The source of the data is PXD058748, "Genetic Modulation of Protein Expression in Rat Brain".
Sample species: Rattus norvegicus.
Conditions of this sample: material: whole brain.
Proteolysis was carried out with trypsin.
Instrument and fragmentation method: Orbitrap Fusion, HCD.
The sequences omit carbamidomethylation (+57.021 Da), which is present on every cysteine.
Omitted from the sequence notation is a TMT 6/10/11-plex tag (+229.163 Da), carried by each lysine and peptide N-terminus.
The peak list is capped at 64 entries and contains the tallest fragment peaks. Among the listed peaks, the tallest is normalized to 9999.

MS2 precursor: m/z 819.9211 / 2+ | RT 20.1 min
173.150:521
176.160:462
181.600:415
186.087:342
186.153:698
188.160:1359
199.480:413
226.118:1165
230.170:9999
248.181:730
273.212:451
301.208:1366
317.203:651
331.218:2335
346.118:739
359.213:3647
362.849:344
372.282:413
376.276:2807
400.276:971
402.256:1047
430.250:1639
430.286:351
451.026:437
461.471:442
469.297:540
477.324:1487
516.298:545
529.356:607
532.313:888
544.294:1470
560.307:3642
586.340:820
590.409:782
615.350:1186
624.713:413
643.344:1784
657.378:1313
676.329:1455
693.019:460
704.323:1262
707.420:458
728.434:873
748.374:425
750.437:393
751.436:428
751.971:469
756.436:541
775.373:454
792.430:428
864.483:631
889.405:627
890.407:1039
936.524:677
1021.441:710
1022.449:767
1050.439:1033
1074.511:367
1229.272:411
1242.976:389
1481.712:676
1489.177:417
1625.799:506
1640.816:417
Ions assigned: y1 +K (376.28), y2 +T (477.32), y3 +L (590.41), y4 +C (750.44), y5 +N (864.48), b1 +E (359.21), b2 +A (430.25), b3 +N (544.29), b4 +C (704.32), b6 +AN (889.41), a1 (331.22), a2 (402.26), a3 (516.30), a4 (676.33), int ANC (346.12), cleaved tag (230.17)
Ranking:
  EANCANCLTK, probability 0.99
Modifications: only the fixed ones
Formula: C61[13C]8H117N17[15N]2O22S2
Monoisotopic mass: 1637.8271 Da
Precursor error: +0.3 ppm
Explained intensity: 47%
Bond coverage: 9 of 9
Order not shown by the fragments: none